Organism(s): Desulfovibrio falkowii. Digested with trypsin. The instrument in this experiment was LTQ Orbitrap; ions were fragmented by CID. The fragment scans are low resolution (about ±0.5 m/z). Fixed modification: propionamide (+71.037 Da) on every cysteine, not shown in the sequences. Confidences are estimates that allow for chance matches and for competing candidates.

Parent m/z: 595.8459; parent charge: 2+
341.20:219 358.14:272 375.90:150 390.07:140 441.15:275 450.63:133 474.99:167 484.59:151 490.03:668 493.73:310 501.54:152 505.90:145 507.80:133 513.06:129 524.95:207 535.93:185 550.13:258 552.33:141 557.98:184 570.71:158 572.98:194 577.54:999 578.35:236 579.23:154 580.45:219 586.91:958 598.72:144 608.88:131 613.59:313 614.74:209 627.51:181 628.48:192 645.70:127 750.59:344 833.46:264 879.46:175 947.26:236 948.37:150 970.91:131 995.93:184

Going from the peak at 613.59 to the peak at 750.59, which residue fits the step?
Peak-to-peak difference 137.00; matches histidine (H), residue mass 137.06.

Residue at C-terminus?
The residue is lysine (K).

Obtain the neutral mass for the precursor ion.
A neutral mass of 1189.677 Da follows from (m/z − 1.00728) × 2.

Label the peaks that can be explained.
358.14  y3 +NPK
613.59  y6 +ALA
750.59  y7 +H
375.90  y7++
879.46  y8 +E
490.03  y9++ +V
441.15  b4
833.46  b8
341.20  y3-NH3
586.91  precursor-H2O++

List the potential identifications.
LVVEHALANPK
Estimated probability: 98%

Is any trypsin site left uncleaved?
There are none.